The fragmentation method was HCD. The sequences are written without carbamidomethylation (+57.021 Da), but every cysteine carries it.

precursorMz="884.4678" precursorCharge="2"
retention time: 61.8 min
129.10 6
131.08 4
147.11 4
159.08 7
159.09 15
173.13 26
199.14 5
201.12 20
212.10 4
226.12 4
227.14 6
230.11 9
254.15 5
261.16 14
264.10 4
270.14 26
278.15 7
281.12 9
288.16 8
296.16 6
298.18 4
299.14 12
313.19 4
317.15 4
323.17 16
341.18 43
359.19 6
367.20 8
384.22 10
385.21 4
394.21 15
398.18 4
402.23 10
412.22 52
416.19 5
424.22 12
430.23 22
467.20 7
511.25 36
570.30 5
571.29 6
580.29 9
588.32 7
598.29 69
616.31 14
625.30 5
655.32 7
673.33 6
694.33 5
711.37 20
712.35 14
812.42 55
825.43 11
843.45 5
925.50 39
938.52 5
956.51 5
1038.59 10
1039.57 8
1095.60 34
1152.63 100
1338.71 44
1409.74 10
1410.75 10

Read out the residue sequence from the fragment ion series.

The precursor, m/z 884.4678 with charge state 2+, has neutral mass 1766.921 Da.

Start at 19.018 (water plus a proton) and follow the y series from the C-terminus:
y1 147.11: +128.09 = K
y2 261.16: +114.05 = N
y3 424.22: +163.06 = Y
y4 511.25: +87.03 = S
y5 598.29: +87.04 = S
y6 711.37: +113.08 = L/I
y7 812.42: +101.05 = T
y8 925.50: +113.08 = L/I
y9 1038.59: +113.09 = L/I
y10 1095.60: +57.01 = G
y11 1152.63: +57.03 = G
y12 1338.71: +186.08 = W
y13 1409.74: +71.03 = A
Gap from the last y ion to MH+: 358.19 = unidentified residues

For the b series, read from the N-terminus and start from a proton (1.007):
b2 201.12: +200.11 = a gap, perhaps L/I + S, or T + V
b3 288.16: +87.04 = S
b4 359.19: +71.03 = A
b5 430.23: +71.04 = A
b6 616.31: +186.08 = W
b7 673.33: +57.02 = G
b? 956.51: +283.18 = unidentified residues

What the steps support is [gap 200.11]SAAWGGLLTLSSYNK; they leave the rest open. Any L could be I.

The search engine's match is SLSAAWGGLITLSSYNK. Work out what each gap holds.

SL accounts for the 200.11 gap (calc. 200.116).
Calculated mass 1766.920 Da; observed 1766.921 Da.

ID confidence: 0.99
What each peak is: y1-H2O at 129.10 | int. SA-CO at 131.08 | y1 at 147.11 | int. SA at 159.08 | imm. W at 159.09 | a2 at 173.13 | b2 at 201.12 | int. SAA-H2O at 212.10 | int. SAA at 230.11 | y2 at 261.16 | b3-H2O at 270.14 | b3 at 288.16 | b4-H2O at 341.18 | b4 at 359.19 | a5 at 402.23 | b5-H2O at 412.22 | int. SAAW at 416.19 | y3 at 424.22 | b5 at 430.23 | y4 at 511.25 | a6 at 588.32 | y5 at 598.29 | b6 at 616.31 | b7-H2O at 655.32 | b7 at 673.33 | y6 at 711.37 | y7 at 812.42 | b9-H2O at 825.43 | y8 at 925.50 | b10-H2O at 938.52 | b10 at 956.51 | y9 at 1038.59 | y10 at 1095.60 | y11 at 1152.63 | y12 at 1338.71 | y13 at 1409.74 | y13 13C at 1410.75